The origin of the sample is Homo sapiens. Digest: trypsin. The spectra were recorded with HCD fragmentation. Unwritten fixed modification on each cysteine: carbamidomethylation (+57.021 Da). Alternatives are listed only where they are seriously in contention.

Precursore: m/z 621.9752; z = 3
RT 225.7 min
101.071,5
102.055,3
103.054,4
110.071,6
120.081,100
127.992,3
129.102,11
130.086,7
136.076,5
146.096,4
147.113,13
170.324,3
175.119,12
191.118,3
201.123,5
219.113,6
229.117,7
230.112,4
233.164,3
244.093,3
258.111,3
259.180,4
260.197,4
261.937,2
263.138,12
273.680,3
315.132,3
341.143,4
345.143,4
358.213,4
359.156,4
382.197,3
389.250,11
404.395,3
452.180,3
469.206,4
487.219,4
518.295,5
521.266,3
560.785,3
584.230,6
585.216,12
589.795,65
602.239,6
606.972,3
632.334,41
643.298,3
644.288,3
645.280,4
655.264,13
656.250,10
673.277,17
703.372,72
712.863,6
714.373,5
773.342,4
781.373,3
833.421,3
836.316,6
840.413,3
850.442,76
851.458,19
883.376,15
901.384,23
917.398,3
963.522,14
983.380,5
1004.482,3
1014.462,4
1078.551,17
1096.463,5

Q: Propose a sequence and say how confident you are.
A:
1. QETQDALDIFANETLR, probability 0.99

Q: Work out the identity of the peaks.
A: 101.071 a1, 102.055 immonium E, 120.081 immonium F, 175.119 y1, 191.118 FA-CO internal, 201.123 LD-CO internal, 219.113 FA internal, 229.117 LD internal, 230.112 a2, 244.093 QD internal, 258.111 b2, 315.132 QDA internal, 341.143 b3-H2O, 359.156 b3, 389.250 y3, 469.206 b4-H2O, 487.219 b4, 518.295 y4, 584.230 b5-H2O, 585.216 b5-NH3, 602.239 b5, 632.334 y5, 645.280 a6, 655.264 b6-H2O, 656.250 b6-NH3, 673.277 b6, 703.372 y6, 833.421 y7-NH3, 850.442 y7, 883.376 b8-H2O, 901.384 b8, 963.522 y8, 1014.462 b9, 1078.551 y9

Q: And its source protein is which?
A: Phospholipid-transporting ATPase IC (ATP8B1, O43520), residues 637 to 652.